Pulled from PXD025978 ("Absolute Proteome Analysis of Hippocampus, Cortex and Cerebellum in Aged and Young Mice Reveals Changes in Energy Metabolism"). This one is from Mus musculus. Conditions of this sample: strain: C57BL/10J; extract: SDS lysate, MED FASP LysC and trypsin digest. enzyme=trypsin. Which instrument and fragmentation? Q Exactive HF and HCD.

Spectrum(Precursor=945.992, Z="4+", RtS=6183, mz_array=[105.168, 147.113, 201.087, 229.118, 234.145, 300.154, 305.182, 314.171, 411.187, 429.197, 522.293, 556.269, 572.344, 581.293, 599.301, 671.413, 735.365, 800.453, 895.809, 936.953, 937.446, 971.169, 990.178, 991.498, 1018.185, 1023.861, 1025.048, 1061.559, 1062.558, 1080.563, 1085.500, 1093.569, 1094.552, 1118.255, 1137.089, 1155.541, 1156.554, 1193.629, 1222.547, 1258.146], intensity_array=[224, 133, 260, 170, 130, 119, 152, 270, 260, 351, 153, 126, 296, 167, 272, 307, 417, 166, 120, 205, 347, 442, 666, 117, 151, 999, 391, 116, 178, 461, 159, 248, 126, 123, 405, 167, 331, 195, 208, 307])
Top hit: EALDLGITGPEGIEISHPEELEAEATHRVITIANR
Conf.: probable, 90%
Other possibilities: none
Modifications: none
Chemical formula: C163H266N46O57
Share of listed intensity explained: 61%
Bond coverage: 14 of 34
Organism: Mus musculus
Measured neutral mass: 3779.939 Da
Residues the ladder does not order: E1-A2, P10-E11, G12-I13, P18-R35
What each peak is:
ion	m/z
y(18)(2+)	1025.048
y(19)(2+)	1093.569
y(20)(2+)	1137.089
y(21)(2+)	1193.629
y(22)(2+)	1258.146
y(24)(3+)	895.809
y(26)(3+)	971.169
y(27)(3+)	990.178
y(28)(3+)	1023.861
y(29)(3+)	1061.559
y(30)(3+)	1080.563
y(31)(3+)	1118.255
b(2)	201.087
b(3)	314.171
b(4)	429.197
b(6)	599.301
b(4)-H2O	411.187
b(6)-H2O	581.293
internal-LD	229.118
internal-ALD	300.154